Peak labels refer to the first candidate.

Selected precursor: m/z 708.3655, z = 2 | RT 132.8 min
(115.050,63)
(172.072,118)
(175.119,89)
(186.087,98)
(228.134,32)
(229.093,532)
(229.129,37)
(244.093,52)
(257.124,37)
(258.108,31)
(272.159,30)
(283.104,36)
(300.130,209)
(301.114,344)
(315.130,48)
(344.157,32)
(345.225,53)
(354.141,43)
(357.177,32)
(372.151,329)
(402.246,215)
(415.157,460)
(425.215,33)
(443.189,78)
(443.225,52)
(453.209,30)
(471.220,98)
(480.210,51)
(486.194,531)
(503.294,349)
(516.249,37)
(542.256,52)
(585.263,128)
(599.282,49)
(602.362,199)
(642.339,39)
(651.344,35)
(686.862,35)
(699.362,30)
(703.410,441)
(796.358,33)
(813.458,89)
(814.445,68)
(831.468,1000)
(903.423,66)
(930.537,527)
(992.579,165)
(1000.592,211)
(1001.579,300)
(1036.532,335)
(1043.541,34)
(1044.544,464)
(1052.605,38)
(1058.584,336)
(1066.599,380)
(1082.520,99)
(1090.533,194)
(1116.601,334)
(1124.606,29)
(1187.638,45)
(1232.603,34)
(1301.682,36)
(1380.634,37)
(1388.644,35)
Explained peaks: b1 (115.050), b2 (172.072), y1 (175.119), internal GGA (186.087), internal VQ (228.134), b3 (229.093), internal GAD (244.093), internal ADA (258.108), b4 (300.130), internal GGAD (301.114), internal GADA (315.130), y3 (345.225), internal ADAV (357.177), y4 (402.246), b5 (415.157), b6 (486.194), y5 (503.294), b7 (585.263), y6 (602.362), y14-H2O++ (642.339), y14++ (651.344), precursor-H2O++ (699.362), y7 (703.410), b9-H2O (796.358), y8-H2O (813.458), y8-NH3 (814.445), y8 (831.468), y9 (930.537), y10 (1001.579), y11 (1116.601), y12 (1187.638), y14 (1301.682)
Candidate sequences:
- [+43.0058]-AGGADAVQTVTGGLR [0.99]
Modified residues: carbamylation on the N-terminus; Formula: C57H98N20O22; Calculated mass: 1414.7165 Da; Share of listed intensity explained: 65%; Bonds covered: 13 of 14; Taxon: Homo sapiens; Measured neutral mass: 1414.716 Da; Stretches of unproven order: G13-L14

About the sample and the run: Organism of origin: Homo sapiens. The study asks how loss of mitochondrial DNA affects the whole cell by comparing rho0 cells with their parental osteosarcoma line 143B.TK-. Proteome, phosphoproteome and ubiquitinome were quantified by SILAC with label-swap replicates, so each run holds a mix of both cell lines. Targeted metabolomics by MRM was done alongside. Recorded for this sample: material: cells; strain: 143B.TK- and its rho0 derivative (mixed); method: SILAC labelling, Q Exactive; silac mix: rho0 cells versus parental 143B.TK- cells. The protease used was trypsin. Ion dissociation was performed by HCD.